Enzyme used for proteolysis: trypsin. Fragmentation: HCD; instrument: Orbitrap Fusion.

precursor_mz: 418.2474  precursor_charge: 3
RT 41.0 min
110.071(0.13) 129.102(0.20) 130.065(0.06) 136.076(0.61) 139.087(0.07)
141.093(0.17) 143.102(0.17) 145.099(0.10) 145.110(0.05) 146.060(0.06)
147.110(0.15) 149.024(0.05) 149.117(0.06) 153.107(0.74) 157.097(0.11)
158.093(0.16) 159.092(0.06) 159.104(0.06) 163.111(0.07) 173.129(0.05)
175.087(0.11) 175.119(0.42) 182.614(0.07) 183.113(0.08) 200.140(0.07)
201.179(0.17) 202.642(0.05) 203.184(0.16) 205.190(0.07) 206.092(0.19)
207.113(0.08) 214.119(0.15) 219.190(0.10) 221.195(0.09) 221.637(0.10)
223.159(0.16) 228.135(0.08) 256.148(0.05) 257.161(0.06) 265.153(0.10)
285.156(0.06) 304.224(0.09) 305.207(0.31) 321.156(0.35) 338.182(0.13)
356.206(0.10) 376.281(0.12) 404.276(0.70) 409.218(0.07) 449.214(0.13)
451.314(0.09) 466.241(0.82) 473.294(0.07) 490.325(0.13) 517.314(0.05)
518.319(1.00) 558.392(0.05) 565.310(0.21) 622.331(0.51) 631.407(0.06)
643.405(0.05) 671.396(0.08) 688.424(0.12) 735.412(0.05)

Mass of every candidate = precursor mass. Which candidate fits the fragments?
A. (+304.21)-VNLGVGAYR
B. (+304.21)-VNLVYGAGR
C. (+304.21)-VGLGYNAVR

(A)
b and y ions matched: 11 for A, 6 for B and 4 for C.

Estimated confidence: 0.99
Interpreted peaks: b2 (518.319), y4 (466.241), b1 (404.276), imm. Y (136.076), y6 (622.331), y1 (175.119), y2-NH3 (321.156), y5 (565.310), int GV-CO (129.102), y1-NH3 (158.093), int GVG (214.119), y4-NH3 (449.214), a2 (490.325), y2 (338.182), a1 (376.281), b4 (688.424), int GV (157.097), b4-NH3 (671.396), int NL (228.135), int NL-CO (200.140), y3 (409.218), int NLG (285.156), b3 (631.407), y7 (735.412)